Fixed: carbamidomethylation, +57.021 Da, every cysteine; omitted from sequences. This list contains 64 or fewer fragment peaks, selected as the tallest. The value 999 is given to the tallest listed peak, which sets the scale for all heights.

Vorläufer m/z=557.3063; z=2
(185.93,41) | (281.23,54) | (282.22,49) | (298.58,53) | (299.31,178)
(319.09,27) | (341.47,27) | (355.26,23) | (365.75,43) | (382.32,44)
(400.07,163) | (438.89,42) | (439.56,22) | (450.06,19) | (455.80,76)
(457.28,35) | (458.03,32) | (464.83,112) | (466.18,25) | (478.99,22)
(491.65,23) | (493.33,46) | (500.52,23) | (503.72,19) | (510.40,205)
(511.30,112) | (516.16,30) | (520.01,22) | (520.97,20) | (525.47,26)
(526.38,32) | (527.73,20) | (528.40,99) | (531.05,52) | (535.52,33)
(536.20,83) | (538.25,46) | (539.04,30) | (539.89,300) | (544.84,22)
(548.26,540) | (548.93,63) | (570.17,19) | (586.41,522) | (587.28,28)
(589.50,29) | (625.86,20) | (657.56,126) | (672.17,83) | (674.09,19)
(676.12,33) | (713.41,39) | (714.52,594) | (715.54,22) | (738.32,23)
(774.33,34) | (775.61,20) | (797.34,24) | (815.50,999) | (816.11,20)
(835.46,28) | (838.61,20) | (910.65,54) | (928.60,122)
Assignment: NALTGAPLGGSR
Match probability: 99%
Mods: none; Elemental formula: C46H80N16O16; Calculated mass: 1112.5938 Da; Explained intensity: 65%; Cleavages seen: 5 of 11; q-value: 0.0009; Measured neutral mass: 1112.598 Da
Peak assignments:
815.50 y9
714.52 y8
548.26 precursor-H2O²⁺
586.41 y6
510.40 b6-H2O
299.31 b3
657.56 y7
928.60 y10
464.83 y10²⁺
528.40 b6
910.65 y10-H2O
281.23 b3-H2O
382.32 b4-H2O
457.28 b5
587.28 y6+i
835.46 b10-NH3
715.54 y8+i

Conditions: Peptides were produced with trypsin as the protease. The fragmentation method was CID. Expect fragment mass errors of up to 0.5 m/z.